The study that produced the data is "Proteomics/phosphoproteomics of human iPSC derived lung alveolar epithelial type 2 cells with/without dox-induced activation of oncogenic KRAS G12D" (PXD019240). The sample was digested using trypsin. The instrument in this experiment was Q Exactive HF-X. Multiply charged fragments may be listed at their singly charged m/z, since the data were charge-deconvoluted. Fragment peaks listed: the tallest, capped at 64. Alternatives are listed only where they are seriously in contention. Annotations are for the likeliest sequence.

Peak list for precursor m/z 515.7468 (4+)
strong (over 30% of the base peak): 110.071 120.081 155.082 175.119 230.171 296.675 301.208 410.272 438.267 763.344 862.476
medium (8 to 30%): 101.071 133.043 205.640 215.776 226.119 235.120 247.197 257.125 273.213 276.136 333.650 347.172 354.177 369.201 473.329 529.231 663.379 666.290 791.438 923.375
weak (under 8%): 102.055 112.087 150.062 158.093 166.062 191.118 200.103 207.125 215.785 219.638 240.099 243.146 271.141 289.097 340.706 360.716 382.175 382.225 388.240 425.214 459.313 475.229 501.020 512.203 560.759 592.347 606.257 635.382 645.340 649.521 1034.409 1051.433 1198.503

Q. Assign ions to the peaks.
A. 175.119 (y1), 369.201 (y3), 529.231 (y4), 666.290 (y5), 333.650 (y5²⁺), 763.344 (y6), 382.175 (y6²⁺), 923.375 (y7), 1051.433 (y8), 1198.503 (y9), 301.208 (b1), 438.267 (b2), 219.638 (b2²⁺), 592.347 (b4), 296.675 (b4²⁺), 663.379 (b5), 791.438 (b6), 862.476 (b7), 158.093 (y1-NH3), 512.203 (y4-NH3), 1034.409 (y8-NH3), 273.213 (a1), 410.272 (a2), 635.382 (a5), 155.082 (int PG), 200.103 (int AQ), 207.125 (int HP-CO), 226.119 (int PGA), 235.120 (int HP), 257.125 (int GAQ), 271.141 (int AQA), 276.136 (int FQ), 289.097 (int QC[Carbamidomethyl]), 347.172 (int QAF), 354.177 (int PGAQ), 425.214 (int PGAQA), 475.229 (int QAFQ), 101.071 (immonium Q), 110.071 (immonium H), 112.087 (immonium R-NH3), 120.081 (immonium F), 133.043 (immonium C(cam)), 230.171 (cleaved tag)

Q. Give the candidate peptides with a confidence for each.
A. [TMT6plex]-AHPGAQAFQC[Carbamidomethyl]PHC[Carbamidomethyl]GHR [almost certain]

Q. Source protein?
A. Zinc finger protein 219 (ZNF219, Q9P2Y4), residues 78 to 93.